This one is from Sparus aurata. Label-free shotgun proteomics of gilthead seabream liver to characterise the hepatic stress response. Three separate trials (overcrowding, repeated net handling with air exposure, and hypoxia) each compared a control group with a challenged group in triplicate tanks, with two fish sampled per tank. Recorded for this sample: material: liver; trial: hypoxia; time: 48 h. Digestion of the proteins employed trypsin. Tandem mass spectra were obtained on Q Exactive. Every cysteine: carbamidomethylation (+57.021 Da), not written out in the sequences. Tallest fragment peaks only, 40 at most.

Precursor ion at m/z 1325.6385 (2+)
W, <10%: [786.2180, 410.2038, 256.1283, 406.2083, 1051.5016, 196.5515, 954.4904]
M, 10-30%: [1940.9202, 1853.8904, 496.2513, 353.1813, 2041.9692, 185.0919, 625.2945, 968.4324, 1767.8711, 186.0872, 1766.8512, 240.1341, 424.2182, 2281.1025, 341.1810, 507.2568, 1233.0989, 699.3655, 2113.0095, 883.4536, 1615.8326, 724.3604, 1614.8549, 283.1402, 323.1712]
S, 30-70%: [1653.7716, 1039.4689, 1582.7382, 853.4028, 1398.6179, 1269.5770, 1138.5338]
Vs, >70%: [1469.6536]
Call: NAPSPAATSSLAIAEMVADEVESRFS
Certainty: 99%
PTMs: none
Mass error: +1.2 ppm
Intensity explained: 84%
Backbone bonds with an ion: 20 of 25
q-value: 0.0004
Protein match: L-2-hydroxyglutarate dehydrogenase, mitochondrial (L2HGDH, A0A671X3U8)
Position in protein: 446-471
Cleavage: one end was not made by the enzyme
Fragment ions: 1469.65 y13 | 1653.77 y15 | 1039.47 y9 | 1582.74 y14 | 853.40 y7 | 1398.62 y12 | 1269.58 y11 | 1138.53 y10 | 1940.92 y18 | 1853.89 y17 | 496.25 y4 | 353.18 int APSP | 2041.97 y19 | 185.09 int PS | 625.29 y5 | 968.43 y8 | 186.09 b2 | 1766.85 y16 | 240.13 int PAA | 424.22 int PSPAA | 2281.10 y22 | 341.18 int PAAT | 1233.10 y24^2 | 2113.01 y20 | 724.36 y6 | 283.14 b3 | 256.13 int APS | 1051.50 b12-NH3